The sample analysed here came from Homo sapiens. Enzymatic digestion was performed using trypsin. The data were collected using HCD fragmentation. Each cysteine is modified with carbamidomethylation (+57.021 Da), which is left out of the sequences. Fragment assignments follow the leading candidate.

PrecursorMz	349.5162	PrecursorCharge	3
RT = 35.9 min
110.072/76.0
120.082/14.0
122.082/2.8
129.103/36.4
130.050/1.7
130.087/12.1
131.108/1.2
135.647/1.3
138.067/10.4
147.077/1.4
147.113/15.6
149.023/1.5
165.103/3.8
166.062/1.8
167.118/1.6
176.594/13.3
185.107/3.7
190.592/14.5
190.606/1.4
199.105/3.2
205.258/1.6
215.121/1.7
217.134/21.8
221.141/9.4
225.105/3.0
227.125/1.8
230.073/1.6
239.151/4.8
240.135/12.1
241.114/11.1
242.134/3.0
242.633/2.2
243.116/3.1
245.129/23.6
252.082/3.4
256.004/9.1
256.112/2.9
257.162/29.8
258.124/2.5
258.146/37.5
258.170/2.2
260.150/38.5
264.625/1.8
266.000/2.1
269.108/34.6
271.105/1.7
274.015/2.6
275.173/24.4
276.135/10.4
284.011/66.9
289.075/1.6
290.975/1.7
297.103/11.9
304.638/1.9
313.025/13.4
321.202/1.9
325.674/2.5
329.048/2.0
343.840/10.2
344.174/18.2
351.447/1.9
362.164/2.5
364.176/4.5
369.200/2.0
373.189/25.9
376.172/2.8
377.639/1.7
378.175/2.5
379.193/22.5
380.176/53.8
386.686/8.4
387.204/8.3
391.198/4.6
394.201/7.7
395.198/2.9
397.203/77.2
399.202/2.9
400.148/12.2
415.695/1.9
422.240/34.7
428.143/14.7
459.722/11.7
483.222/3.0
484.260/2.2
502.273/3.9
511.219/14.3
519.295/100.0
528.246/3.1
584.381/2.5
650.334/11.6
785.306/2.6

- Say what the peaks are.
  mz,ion
147.113,y1
275.173,y2
422.240,y3
519.295,y4
260.150,y4++
650.334,y5
325.674,y5++
394.201,y6++
459.722,y7++
397.203,b3
199.105,b3++
528.246,b4
264.625,b4++
386.686,b6++
129.103,y1-H2O
130.087,y1-NH3
257.162,y2-H2O
258.146,y2-NH3
502.273,y4-NH3
242.134,b2-H2O
243.116,b2-NH3
379.193,b3-H2O
380.176,b3-NH3
190.592,b3-NH3++
511.219,b4-NH3
256.112,b4-NH3++
304.638,b5-NH3++
378.175,b6-NH3++
343.840,parent-NH3+++
217.134,int(PF-CO)
241.114,int(MH-CO)
245.129,int(PF)
269.108,int(MH)
276.135,int(FQ)
373.189,int(PFQ)
376.172,int(MPF)
400.148,int(MHM)
110.072,imm(H)
120.082,imm(F)

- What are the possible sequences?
  KMHMPFQK (99%)

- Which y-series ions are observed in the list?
  y1, y2, y3, y4, y5, y6 and y7.

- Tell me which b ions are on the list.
  b3, b4 and b6.

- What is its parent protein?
  Galectin-9B (LGALS9B, Q3B8N2), residues 88 to 95; number of other genes with the same peptide: 1.